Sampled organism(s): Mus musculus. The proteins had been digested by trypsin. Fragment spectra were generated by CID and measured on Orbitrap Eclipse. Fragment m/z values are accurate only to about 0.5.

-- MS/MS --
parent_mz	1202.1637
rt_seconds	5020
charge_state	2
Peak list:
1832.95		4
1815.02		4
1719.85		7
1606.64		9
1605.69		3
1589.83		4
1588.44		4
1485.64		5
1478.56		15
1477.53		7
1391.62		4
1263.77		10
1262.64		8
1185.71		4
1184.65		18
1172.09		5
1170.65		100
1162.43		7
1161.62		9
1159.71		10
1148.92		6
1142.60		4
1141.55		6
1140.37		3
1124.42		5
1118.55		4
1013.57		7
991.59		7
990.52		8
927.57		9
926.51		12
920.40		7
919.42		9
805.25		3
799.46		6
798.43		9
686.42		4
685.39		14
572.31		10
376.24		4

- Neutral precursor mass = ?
  2402.313 Da. Working: subtract the proton mass 1.00728 from the m/z, then multiply by 2.

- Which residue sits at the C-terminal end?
  Lysine, i.e. K.

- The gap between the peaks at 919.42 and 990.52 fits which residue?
  Observed 71.10, residue mass 71.04, matched to alanine (A).

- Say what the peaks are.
  376.24 [y1]; 572.31 [b4]; 685.39 [b5]; 686.42 [b5 isotope]; 798.43 [b6]; 919.42 [y7]; 926.51 [b7]; 990.52 [y8]; 1013.57 [b8]; 1118.55 [y9]; 1141.55 [b9]; 1142.60 [b9 isotope]; 1170.65 [a10]; 1262.64 [y11]; 1605.69 [y14]; 1815.02 [y16-NH3]

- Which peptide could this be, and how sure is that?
  (tmt)-AAAELLQSQGSQAGGSQTLK(tmt)
Est. probability: 99%